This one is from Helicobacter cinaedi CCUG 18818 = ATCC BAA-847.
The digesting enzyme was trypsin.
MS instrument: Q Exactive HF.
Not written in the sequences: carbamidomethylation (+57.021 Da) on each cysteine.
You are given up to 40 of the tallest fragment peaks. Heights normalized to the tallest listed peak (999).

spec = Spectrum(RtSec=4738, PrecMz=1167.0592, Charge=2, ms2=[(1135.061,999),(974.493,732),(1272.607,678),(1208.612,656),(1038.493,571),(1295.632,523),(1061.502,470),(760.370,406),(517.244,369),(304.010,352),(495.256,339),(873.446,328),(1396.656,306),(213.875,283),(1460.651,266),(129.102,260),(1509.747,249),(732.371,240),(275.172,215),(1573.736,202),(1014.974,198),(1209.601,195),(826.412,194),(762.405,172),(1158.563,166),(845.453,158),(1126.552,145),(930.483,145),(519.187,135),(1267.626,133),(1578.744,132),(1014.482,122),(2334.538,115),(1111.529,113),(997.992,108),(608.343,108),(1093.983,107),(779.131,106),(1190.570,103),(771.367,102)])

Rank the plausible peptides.
KLCDSGVIGMPHPDAM[+15.9949]IGYGAK
Estimated confidence: 99%

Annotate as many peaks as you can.
275.172 → y3+ +GAK
495.256 → y5+ +GY
608.343 → y6+ +I
826.412 → y8+ +AM[+15.9949]
1038.493 → y10+ +PD
1272.607 → y12+ +PH
1460.651 → y14+ +GM
1573.736 → y15+ +I
517.244 → b4+
760.370 → b7+ +SGV
873.446 → b8+ +I
930.483 → b9+ +G
1061.502 → b10+ +M
1158.563 → b11+ +P
1295.632 → b12+ +H
1578.744 → b15+ +PDA
129.102 → y1-H2O+
974.493 → y10-CH4SO+
1208.612 → y12-CH4SO+
1509.747 → y15-CH4SO+
732.371 → a7+
845.453 → a8+
1267.626 → a12+
1135.061 → parent-CH4SO++